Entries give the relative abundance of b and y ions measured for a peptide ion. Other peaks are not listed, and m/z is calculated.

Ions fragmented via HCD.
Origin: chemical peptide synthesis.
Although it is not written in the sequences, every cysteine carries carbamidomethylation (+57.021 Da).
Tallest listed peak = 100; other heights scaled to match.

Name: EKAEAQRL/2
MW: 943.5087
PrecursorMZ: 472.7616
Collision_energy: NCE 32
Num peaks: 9
258.145 3 b2
288.203 5 y2
329.182 4 b3
407.214 8 b7++
408.240 13 y7++
416.262 6 y3
487.299 30 y4
616.341 35 y5
687.378 100 y6

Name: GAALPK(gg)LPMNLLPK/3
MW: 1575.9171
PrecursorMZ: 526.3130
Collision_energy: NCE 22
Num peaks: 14
129.066 4 b2
200.103 16 b3
244.166 4 y2
313.187 9 b4
406.739 11 y7++
584.377 2 y5
632.876 100 y10++
652.378 4 b6
689.418 9 y11++
715.417 1 y6
724.937 7 y12++
765.462 4 b7
812.470 12 y7
925.554 1 y8

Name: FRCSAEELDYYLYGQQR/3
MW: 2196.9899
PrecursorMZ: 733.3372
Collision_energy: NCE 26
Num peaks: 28
175.119 5 y1
303.178 6 y2
304.177 2 b2
326.164 4 y5++
376.163 1 b6++
382.706 5 y6++
431.236 9 y3
440.685 6 b7++
464.238 4 y7++
488.258 66 y4
497.227 5 b8++
554.740 24 b9++
622.277 12 b5
636.272 23 b10++
651.321 100 y5
717.803 14 b11++
751.319 10 b6
764.405 54 y6
774.345 8 b12++
880.362 18 b7
927.468 35 y7
993.446 8 b8
1090.532 13 y8
1108.473 32 b9
1205.559 9 y9
1271.536 23 b10
1434.599 12 b11
1547.683 4 b12

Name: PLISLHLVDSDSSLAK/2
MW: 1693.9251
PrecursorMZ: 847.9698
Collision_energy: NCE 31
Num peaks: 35
147.113 34 y1
211.144 100 b2
218.150 44 y2
324.228 26 b3
331.234 11 y3
411.260 38 b4
418.266 10 y4
505.298 30 y5
524.344 13 b5
586.301 32 y11++
595.824 17 b11++
620.325 8 y6
639.340 9 b12++
642.843 8 y12++
661.403 50 b6
686.359 19 y13++
707.357 35 y7
742.901 28 y14++
774.487 30 b7
799.443 14 y15++
822.384 38 y8
873.556 22 b8
921.452 68 y9
988.583 18 b9
1034.536 68 y10
1075.615 5 b10
1171.595 96 y11
1277.674 8 b12
1284.679 20 y12
1364.706 19 b13
1371.711 47 y13
1477.790 11 b14
1484.796 15 y14
1548.827 11 b15
1597.880 4 y15

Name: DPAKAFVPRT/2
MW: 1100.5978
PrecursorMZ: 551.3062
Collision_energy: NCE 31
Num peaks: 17
120.066 4 y1
213.087 13 b2
284.124 15 b3
373.219 12 y3
409.748 20 y7++
412.219 7 b4
445.266 9 y8++
472.288 9 y4
483.256 9 b5
491.777 4 b9++
493.793 100 y9++
619.356 32 y5
630.325 2 b6
690.393 60 y6
729.393 3 b7
818.488 17 y7
889.525 8 y8

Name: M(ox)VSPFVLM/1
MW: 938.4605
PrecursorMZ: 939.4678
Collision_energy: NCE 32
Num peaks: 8
247.111 92 b2
263.142 14 y2
334.143 100 b3
578.264 42 b5
606.332 44 y5
677.333 30 b6
693.364 12 y6
790.417 10 b7